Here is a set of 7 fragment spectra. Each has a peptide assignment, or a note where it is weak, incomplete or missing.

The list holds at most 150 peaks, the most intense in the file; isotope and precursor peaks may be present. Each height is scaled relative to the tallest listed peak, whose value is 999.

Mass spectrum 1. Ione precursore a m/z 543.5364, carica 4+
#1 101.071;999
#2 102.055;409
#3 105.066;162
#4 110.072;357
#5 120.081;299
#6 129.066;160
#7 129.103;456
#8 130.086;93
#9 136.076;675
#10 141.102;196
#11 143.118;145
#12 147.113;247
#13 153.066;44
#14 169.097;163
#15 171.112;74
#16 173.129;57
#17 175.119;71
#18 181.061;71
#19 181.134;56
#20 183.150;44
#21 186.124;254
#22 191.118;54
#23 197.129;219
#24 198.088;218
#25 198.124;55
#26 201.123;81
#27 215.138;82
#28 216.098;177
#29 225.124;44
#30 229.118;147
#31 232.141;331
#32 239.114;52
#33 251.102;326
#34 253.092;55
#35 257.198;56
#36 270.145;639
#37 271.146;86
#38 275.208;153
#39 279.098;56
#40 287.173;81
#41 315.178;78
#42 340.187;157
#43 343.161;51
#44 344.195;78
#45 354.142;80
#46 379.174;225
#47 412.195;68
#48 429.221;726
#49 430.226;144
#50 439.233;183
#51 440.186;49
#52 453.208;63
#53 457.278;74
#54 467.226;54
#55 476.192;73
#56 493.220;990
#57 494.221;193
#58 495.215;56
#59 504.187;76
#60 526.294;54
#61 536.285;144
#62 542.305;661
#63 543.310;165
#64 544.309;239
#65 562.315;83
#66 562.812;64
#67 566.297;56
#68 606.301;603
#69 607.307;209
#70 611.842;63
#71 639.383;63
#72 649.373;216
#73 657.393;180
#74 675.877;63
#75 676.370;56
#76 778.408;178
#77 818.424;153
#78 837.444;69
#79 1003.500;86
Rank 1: TK(+57.02)GLSILTHDVQSQLNM(+15.99)GR [favoured, 75%]
Assignments:
m/z 101.071: Q immonium
m/z 110.072: H immonium
m/z 175.119: y1
m/z 232.141: y2
m/z 270.145: b2-NH3
m/z 271.146: b2-NH3 M+1
m/z 287.173: b2
m/z 315.178: y3-CH4SO
m/z 343.161: DVQ internal
m/z 344.195: b3
m/z 354.142: THD internal
m/z 379.174: y3
m/z 429.221: y4-CH4SO
m/z 430.226: y4-CH4SO M+1
m/z 453.208: THDV internal
m/z 457.278: b4
m/z 467.226: LTHD internal
m/z 476.192: y4-NH3
m/z 493.220: y4
m/z 494.221: y4 M+1
m/z 526.294: b5-H2O
m/z 542.305: y5-CH4SO
m/z 543.310: y5-CH4SO M+1
m/z 562.315: b10 2+
m/z 562.812: b10 2+ M+1
m/z 606.301: y5
m/z 607.307: y5 M+1
m/z 611.842: b11 2+
m/z 639.383: b6-H2O
m/z 657.393: b6
m/z 675.877: b12 2+

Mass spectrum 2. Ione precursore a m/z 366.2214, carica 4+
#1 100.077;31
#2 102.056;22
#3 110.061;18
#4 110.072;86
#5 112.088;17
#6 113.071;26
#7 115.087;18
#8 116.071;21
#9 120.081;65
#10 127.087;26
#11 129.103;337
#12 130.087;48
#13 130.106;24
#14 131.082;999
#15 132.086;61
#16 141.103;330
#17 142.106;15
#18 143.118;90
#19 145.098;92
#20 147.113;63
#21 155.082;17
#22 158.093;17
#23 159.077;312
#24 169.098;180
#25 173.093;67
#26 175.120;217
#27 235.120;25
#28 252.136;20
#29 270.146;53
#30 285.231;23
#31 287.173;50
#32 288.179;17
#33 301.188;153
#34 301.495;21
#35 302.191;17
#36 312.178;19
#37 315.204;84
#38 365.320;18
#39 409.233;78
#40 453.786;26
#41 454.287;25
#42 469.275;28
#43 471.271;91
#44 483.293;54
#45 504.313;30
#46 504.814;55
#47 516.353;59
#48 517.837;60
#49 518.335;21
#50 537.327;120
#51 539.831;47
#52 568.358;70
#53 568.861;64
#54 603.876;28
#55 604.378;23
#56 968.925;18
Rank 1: KSAPATGGVK(+28.03)KPHR [favoured, 80%]
Assignments:
m/z 110.072: H immonium
m/z 112.088: R-NH3 immonium
m/z 158.093: y1-NH3
m/z 175.120: y1
m/z 270.146: b3-NH3
m/z 287.173: b3
m/z 288.179: b3 M+1
m/z 312.178: y2
m/z 409.233: y3
m/z 453.786: y8 2+
m/z 454.287: y8 2+ M+1
m/z 504.313: y9 2+
m/z 537.327: y4
m/z 539.831: y10 2+

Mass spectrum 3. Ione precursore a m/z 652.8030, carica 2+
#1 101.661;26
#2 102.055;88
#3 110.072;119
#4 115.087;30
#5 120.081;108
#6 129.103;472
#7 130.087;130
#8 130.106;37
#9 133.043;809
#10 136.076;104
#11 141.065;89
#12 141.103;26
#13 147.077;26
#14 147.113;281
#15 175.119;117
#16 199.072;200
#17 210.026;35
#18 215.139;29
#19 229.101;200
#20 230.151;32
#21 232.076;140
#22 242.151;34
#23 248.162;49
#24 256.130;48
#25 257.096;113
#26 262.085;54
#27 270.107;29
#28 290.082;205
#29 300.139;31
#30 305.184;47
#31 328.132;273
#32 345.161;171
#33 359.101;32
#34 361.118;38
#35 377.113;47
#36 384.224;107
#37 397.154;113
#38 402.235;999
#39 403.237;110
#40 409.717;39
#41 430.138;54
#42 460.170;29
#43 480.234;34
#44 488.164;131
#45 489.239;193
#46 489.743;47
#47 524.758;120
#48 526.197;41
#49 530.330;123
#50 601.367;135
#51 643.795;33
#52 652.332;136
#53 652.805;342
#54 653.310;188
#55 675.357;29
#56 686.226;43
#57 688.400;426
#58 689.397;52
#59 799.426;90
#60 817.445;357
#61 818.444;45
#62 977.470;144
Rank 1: C(+39.99)LAC(+57.02)ESAKPGTK [favoured, 75%]
Assignments:
m/z 102.055: E immonium
m/z 129.103: y1-H2O
m/z 130.087: y1-NH3
m/z 130.106: y1-H2O M+1
m/z 133.043: C(cam) immonium
m/z 147.113: y1
m/z 229.101: a2
m/z 230.151: y2-H2O
m/z 232.076: AC(+57.02) internal
m/z 248.162: y2
m/z 256.130: PGT internal
m/z 257.096: b2
m/z 262.085: C(+57.02)E-CO internal
m/z 290.082: C(+57.02)E internal
m/z 300.139: a3
m/z 305.184: y3
m/z 328.132: b3
m/z 345.161: LAC(+57.02) internal
m/z 359.101: C(+57.02)ES-H2O internal
m/z 361.118: AC(+57.02)E internal
m/z 377.113: C(+57.02)ES internal
m/z 384.224: y4-H2O
m/z 402.235: y4
m/z 403.237: y4 M+1
m/z 460.170: a4
m/z 480.234: y9-H2O 2+
m/z 488.164: b4
m/z 489.239: y9 2+
m/z 489.743: y9 2+ M+1
m/z 524.758: y10 2+
m/z 530.330: y5
m/z 601.367: y6
m/z 643.795: parent-H2O 2+
m/z 652.805: parent 2+
m/z 653.310: parent 2+ M+1
m/z 686.226: b6-H2O
m/z 688.400: y7
m/z 689.397: y7 M+1
m/z 799.426: y8-H2O
m/z 817.445: y8
m/z 818.444: y8 M+1
m/z 977.470: y9

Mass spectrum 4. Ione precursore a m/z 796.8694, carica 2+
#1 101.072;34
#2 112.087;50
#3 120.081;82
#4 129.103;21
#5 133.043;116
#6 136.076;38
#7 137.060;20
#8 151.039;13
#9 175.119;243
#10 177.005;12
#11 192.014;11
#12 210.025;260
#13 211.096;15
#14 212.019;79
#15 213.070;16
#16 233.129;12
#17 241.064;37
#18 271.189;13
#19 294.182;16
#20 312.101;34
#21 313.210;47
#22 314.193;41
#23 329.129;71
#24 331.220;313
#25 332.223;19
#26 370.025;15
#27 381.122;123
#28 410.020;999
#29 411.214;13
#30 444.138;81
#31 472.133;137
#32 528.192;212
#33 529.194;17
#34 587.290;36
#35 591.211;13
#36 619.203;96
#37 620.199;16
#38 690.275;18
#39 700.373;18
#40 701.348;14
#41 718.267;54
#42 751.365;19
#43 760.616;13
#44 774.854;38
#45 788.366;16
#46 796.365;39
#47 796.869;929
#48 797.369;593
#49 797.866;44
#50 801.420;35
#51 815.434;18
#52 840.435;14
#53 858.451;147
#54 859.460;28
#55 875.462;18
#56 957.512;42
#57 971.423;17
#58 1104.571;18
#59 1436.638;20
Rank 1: C(+39.99)PAC(+57.02)FVGTITGDRR [favoured, 75%]
Assignments:
m/z 112.087: R-NH3 immonium
m/z 120.081: F immonium
m/z 133.043: C(cam) immonium
m/z 175.119: y1
m/z 213.070: a2
m/z 241.064: b2
m/z 312.101: b3
m/z 313.210: y2-H2O
m/z 314.193: y2-NH3
m/z 329.129: PAC(+57.02) internal
m/z 331.220: y2
m/z 332.223: y2 M+1
m/z 444.138: a4
m/z 472.133: b4
m/z 587.290: y5-NH3
m/z 619.203: b5
m/z 690.275: a6
m/z 700.373: y6-NH3
m/z 718.267: b6
m/z 796.869: parent 2+
m/z 797.369: parent 2+ M+1
m/z 797.866: parent 2+ M+2
m/z 801.420: y7-NH3
m/z 858.451: y8-NH3
m/z 859.460: y8-NH3 M+1
m/z 875.462: y8
m/z 957.512: y9-NH3
m/z 971.423: b9-H2O
m/z 1104.571: y10-NH3

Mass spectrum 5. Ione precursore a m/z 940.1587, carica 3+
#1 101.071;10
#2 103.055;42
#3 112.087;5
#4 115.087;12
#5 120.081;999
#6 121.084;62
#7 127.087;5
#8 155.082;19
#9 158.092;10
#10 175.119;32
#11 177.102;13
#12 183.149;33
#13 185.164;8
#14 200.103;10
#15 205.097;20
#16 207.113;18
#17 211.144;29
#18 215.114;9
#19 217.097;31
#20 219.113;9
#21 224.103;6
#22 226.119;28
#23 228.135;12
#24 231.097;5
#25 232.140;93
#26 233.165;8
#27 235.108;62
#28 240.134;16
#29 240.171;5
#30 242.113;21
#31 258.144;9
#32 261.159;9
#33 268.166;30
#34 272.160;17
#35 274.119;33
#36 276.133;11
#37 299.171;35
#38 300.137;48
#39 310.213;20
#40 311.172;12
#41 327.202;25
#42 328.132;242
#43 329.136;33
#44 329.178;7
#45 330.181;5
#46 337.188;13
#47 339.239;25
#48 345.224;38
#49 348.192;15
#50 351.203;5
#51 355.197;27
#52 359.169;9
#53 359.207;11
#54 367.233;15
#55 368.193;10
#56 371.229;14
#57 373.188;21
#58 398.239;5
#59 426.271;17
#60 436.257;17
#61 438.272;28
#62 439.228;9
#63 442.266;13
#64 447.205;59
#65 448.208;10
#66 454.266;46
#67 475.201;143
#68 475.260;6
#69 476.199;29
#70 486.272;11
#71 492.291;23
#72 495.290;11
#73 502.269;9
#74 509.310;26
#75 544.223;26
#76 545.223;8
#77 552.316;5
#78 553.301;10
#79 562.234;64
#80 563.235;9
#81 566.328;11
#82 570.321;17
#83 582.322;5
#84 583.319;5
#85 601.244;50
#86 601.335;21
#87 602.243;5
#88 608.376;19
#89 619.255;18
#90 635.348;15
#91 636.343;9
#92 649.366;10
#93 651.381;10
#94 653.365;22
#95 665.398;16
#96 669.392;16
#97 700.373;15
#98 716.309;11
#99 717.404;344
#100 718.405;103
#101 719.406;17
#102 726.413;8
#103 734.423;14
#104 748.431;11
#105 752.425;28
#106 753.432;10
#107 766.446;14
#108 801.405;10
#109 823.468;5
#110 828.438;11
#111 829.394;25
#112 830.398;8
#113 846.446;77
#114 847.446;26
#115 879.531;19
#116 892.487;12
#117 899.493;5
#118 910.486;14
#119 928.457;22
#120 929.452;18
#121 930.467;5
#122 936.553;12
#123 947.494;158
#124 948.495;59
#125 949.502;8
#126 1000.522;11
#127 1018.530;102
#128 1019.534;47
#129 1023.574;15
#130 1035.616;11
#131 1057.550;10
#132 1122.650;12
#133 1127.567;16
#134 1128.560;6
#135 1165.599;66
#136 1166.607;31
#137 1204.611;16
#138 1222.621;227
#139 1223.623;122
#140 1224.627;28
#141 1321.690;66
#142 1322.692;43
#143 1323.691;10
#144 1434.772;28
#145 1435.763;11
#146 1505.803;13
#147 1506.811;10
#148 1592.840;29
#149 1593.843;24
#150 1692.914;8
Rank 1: C(+39.99)ALFSGPLVQAVSALVGFATEPQFLGR [favoured, 70%]
Assignments:
m/z 101.071: Q immonium
m/z 112.087: R-NH3 immonium
m/z 120.081: F immonium
m/z 121.084: F immonium M+1
m/z 127.087: GP-CO internal
m/z 155.082: GP internal
m/z 158.092: y1-NH3
m/z 175.119: y1
m/z 177.102: GF-CO internal
m/z 183.149: PL-CO internal
m/z 200.103: QA internal
m/z 205.097: GF internal
m/z 207.113: FS-CO internal
m/z 211.144: PL internal
m/z 215.114: y2-NH3
m/z 217.097: FS-H2O internal
m/z 219.113: FA internal
m/z 224.103: SGP-H2O internal
m/z 226.119: PQ internal
m/z 228.135: VQ internal
m/z 231.097: TE internal
m/z 232.140: y2
m/z 233.165: LF-CO internal
m/z 235.108: FS internal
m/z 240.134: AVS-H2O internal
m/z 242.113: SGP internal
m/z 258.144: AVS internal
m/z 261.159: LF internal
m/z 268.166: GPL internal
m/z 272.160: SAL internal
m/z 276.133: QF internal
m/z 299.171: VQA internal
m/z 300.137: a3
m/z 310.213: PLV internal
m/z 328.132: b3
m/z 329.136: b3 M+1
m/z 330.181: LFS-H2O internal
m/z 345.224: y3
m/z 348.192: LFS internal
m/z 355.197: SGPL internal
m/z 359.207: y6 2+
m/z 367.233: GPLV internal
m/z 371.229: VSAL internal
m/z 373.188: PQF internal
m/z 398.239: VQAV internal
m/z 438.272: PLVQ internal
m/z 447.205: a4
m/z 448.208: a4 M+1
m/z 475.201: b4
m/z 486.272: PQFL internal
m/z 492.291: y4
m/z 509.310: PLVQA internal
m/z 544.223: b5-H2O
m/z 545.223: b5-H2O M+1
m/z 562.234: b5
m/z 563.235: b5 M+1
m/z 601.244: b6-H2O
m/z 602.243: b6-H2O M+1
m/z 608.376: PLVQAV internal
m/z 619.255: b6
m/z 700.373: y6-NH3
m/z 716.309: b7
m/z 717.404: y6
m/z 718.405: y6 M+1
m/z 719.406: y6 M+2
m/z 828.438: y7-H2O
m/z 829.394: b8
m/z 830.398: b8 M+1
m/z 846.446: y7
m/z 847.446: y7 M+1
m/z 892.487: y26 3+
m/z 928.457: b9
m/z 930.467: y8-NH3
m/z 947.494: y8
m/z 948.495: y8 M+1
m/z 949.502: y8 M+2
m/z 1000.522: y9-H2O
m/z 1018.530: y9
m/z 1019.534: y9 M+1
m/z 1165.599: y10
m/z 1166.607: y10 M+1
m/z 1204.611: y11-H2O
m/z 1222.621: y11
m/z 1223.623: y11 M+1
m/z 1224.627: y11 M+2
m/z 1321.690: y12
m/z 1322.692: y12 M+1
m/z 1323.691: y12 M+2
m/z 1434.772: y13
m/z 1505.803: y14
m/z 1506.811: y14 M+1
m/z 1592.840: y15
m/z 1593.843: y15 M+1

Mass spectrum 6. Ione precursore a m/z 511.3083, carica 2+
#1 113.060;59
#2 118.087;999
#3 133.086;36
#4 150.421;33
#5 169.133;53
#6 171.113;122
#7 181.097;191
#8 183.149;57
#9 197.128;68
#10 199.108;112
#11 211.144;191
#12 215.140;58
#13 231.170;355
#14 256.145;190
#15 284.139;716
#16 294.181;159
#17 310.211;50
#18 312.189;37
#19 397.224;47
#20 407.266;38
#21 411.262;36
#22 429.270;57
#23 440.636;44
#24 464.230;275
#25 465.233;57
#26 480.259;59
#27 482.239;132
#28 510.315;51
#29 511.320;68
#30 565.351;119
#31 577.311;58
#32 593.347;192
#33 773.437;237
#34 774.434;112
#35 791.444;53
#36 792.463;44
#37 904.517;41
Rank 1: LPVPWPTLV [secure, 99%]
Assignments:
m/z 118.087: y1
m/z 169.133: PV-CO internal
m/z 171.113: PT-CO internal
m/z 181.097: PT-H2O internal
m/z 183.149: a2
m/z 197.128: PV internal
m/z 199.108: PT internal
m/z 211.144: b2
m/z 215.140: TL internal
m/z 231.170: y2
m/z 256.145: PW-CO internal
m/z 284.139: PW internal
m/z 294.181: PVP internal
m/z 310.211: b3
m/z 312.189: PTL internal
m/z 407.266: b4
m/z 411.262: y4-H2O
m/z 429.270: y4
m/z 480.259: PVPW internal
m/z 482.239: PWPT internal
m/z 565.351: a5
m/z 577.311: PVPWP internal
m/z 593.347: b5
m/z 773.437: b7-H2O
m/z 774.434: b7-H2O M+1
m/z 791.444: b7

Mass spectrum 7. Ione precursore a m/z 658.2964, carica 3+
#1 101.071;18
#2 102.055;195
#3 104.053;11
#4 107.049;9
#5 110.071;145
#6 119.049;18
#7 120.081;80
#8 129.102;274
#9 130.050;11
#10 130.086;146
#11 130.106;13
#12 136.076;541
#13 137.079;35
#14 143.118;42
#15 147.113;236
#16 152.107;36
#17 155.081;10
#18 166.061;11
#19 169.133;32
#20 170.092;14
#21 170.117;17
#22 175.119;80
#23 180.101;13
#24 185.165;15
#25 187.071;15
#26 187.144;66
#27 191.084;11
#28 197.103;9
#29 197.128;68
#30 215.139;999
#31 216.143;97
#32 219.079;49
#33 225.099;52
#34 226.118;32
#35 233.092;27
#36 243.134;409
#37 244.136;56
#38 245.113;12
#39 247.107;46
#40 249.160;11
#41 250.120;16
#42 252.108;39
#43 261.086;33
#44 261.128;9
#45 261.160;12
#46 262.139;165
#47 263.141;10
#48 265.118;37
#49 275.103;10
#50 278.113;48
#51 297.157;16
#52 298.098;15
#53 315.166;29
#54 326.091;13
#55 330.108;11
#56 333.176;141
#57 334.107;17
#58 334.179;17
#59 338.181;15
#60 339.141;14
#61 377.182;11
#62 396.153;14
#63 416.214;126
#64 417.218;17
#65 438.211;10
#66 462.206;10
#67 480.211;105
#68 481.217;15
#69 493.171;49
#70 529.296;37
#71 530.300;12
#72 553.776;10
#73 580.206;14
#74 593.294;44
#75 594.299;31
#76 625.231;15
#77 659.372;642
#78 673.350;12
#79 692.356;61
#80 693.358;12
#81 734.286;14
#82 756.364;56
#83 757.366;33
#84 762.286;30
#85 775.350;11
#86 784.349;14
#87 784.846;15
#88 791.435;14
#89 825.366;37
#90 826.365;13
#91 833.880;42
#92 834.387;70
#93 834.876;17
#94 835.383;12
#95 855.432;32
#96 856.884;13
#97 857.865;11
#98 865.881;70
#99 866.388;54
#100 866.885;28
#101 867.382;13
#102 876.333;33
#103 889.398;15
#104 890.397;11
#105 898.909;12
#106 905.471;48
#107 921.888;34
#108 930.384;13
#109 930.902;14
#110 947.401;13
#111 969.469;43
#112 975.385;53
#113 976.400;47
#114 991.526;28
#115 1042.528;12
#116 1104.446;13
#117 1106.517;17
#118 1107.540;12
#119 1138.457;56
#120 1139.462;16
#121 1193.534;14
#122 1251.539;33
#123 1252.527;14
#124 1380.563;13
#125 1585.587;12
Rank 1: LEYN(-17.03)YNSHNVYIM(+15.99)ADK [outside chance, 35%] / LEYNYN(-17.03)SHNVYIM(+15.99)ADK [outside chance, 35%]
Too few site-determining ions to place the modification firmly.
Assignments (top candidate):
m/z 102.055: E immonium
m/z 104.053: M immonium
m/z 110.071: H immonium
m/z 129.102: y1-H2O
m/z 130.086: y1-NH3
m/z 130.106: y1-H2O M+1
m/z 136.076: Y immonium
m/z 137.079: Y immonium M+1
m/z 147.113: y1
m/z 187.071: AD internal
m/z 191.084: M(+15.99)A-CO internal
m/z 197.103: SH-CO internal
m/z 215.139: a2
m/z 216.143: a2 M+1
m/z 219.079: M(+15.99)A internal
m/z 225.099: SH internal
m/z 233.092: YN(-17.03)-CO internal
m/z 243.134: b2
m/z 244.136: b2 M+1
m/z 245.113: y2-NH3
m/z 250.120: YN-CO internal
m/z 252.108: HN internal
m/z 261.086: YN(-17.03) internal
m/z 261.128: IM(+15.99) internal
m/z 262.139: y2
m/z 263.141: VY internal
m/z 278.113: YN internal
m/z 297.157: y5 2+
m/z 315.166: y3-H2O
m/z 333.176: y3
m/z 334.107: M(+15.99)AD internal
m/z 334.179: y3 M+1
m/z 339.141: NSH internal
m/z 377.182: NVY internal
m/z 416.214: y4-CH4SO
m/z 417.218: y4-CH4SO M+1
m/z 438.211: SHNV internal
m/z 462.206: y4-H2O
m/z 480.211: y4
m/z 481.217: y4 M+1
m/z 529.296: y5-CH4SO
m/z 530.300: y5-CH4SO M+1
m/z 553.776: y9 2+
m/z 593.294: y5
m/z 594.299: y5 M+1
m/z 692.356: y6-CH4SO
m/z 693.358: y6-CH4SO M+1
m/z 756.364: y6
m/z 757.366: y6 M+1
m/z 775.350: y13-H2O 2+
m/z 784.349: y13 2+
m/z 784.846: y13 2+ M+1
m/z 833.880: y14-CH4SO 2+
m/z 834.387: y14-CH4SO 2+ M+1
m/z 855.432: y7
m/z 856.884: y14-H2O 2+
m/z 865.881: y14 2+
m/z 866.388: y14 2+ M+1
m/z 866.885: y14 2+ M+2
m/z 867.382: y14 2+ M+3
m/z 905.471: y8-CH4SO
m/z 921.888: y15-NH3 2+
m/z 930.384: y15 2+
m/z 969.469: y8
m/z 1042.528: y9-CH4SO
m/z 1106.517: y9
m/z 1380.563: b11

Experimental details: Source species: Homo sapiens. Sample conditions: strain: HEK293T; material: cell lysate; genotype: transient expression of GFP-TLNRD1; treatment: GFP-TLNRD1 bait; medium: DMEM with 10% fetal bovine serum; extract: GFP-Trap pulldown. The peptides result from digestion with trypsin. Fragment spectra were generated by HCD and measured on Orbitrap Fusion Lumos.